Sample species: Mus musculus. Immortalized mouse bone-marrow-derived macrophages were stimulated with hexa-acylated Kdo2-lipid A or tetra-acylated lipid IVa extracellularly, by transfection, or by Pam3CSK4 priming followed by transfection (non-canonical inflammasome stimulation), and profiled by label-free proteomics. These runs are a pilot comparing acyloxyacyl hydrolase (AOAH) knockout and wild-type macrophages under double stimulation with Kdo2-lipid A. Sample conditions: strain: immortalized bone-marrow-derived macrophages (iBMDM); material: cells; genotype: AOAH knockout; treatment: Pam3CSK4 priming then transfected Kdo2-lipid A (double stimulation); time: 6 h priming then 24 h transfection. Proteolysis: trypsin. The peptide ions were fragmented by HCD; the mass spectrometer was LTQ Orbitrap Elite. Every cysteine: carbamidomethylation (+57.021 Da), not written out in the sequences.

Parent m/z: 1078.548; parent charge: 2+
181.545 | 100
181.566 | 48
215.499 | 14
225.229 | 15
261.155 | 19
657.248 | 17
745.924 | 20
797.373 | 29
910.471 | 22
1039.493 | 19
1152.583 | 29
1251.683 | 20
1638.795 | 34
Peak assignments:
mz,ion
261.155,y2
797.373,y7
910.471,y8
1039.493,y9
1152.583,y10
1638.795,y15
Best match: VFTGISGENVLELSGYQTNK
Estimated probability: 0.90
Molecular formula: C95H150N24O33
Calculated mass: 2155.0797 Da
Share of listed intensity explained: 39%
From protein: 2010005H15Rik protein (Csta2, Q9D8D6)